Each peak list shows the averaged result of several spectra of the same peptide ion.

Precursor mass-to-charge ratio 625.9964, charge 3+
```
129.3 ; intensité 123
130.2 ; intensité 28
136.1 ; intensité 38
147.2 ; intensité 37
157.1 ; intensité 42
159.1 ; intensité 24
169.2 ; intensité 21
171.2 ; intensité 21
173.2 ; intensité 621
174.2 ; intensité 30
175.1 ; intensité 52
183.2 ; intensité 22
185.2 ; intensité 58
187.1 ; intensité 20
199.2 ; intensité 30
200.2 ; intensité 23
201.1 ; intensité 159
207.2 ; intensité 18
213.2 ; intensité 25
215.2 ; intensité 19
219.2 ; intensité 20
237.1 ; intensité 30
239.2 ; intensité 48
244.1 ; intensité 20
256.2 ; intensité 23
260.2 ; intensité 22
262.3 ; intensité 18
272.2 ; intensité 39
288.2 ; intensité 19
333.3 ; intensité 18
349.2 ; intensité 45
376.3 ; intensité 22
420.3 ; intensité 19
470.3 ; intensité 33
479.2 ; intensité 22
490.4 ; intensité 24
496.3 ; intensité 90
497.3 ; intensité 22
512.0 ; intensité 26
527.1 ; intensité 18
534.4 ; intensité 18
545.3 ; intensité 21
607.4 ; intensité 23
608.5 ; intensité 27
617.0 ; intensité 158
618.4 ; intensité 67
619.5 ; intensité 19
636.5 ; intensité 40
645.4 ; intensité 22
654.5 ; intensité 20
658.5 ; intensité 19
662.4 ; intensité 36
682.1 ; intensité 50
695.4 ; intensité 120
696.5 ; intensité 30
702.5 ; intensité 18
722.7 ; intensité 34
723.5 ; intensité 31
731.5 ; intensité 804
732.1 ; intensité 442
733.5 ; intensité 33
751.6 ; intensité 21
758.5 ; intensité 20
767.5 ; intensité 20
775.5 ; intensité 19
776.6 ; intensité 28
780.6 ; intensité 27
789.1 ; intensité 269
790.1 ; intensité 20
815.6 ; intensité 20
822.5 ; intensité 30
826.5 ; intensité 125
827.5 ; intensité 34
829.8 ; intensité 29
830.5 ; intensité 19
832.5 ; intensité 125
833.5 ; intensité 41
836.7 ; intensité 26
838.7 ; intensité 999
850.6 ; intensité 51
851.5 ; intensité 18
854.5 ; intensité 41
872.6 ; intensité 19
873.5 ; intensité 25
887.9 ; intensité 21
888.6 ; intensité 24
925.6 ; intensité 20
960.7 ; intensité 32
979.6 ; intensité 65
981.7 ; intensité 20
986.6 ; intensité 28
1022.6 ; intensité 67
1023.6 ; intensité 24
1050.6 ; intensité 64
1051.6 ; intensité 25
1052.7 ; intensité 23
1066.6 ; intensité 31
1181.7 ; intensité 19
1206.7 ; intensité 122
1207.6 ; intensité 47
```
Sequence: TVVDVRPSPVMAQFSSR
Probability correct: 99%
Modifications: none | Monoisotopic mass: 1874.9673 Da | Bonds covered: 11 of 16
What each peak is: {"173.2": "a2", "183.2": "b2-H2O", "201.1": "b2", "262.3": "y2", "349.2": "y3", "496.3": "y4", "497.3": "y4 isotope", "512.0": "y9++", "695.4": "y6", "696.5": "y6 isotope", "731.5": "y13++", "767.5": "b7", "789.1": "y14++", "826.5": "y7", "827.5": "y7 isotope", "838.7": "y15++", "854.5": "b8", "1022.6": "y9", "1023.6": "y9 isotope", "1050.6": "b10", "1051.6": "b10 isotope", "1206.7": "y11", "1207.6": "y11 isotope"}

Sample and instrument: Source species: Zea mays. Fragmentation was carried out by HCD. Fragments were measured at unit resolution, so match them within 0.5 m/z.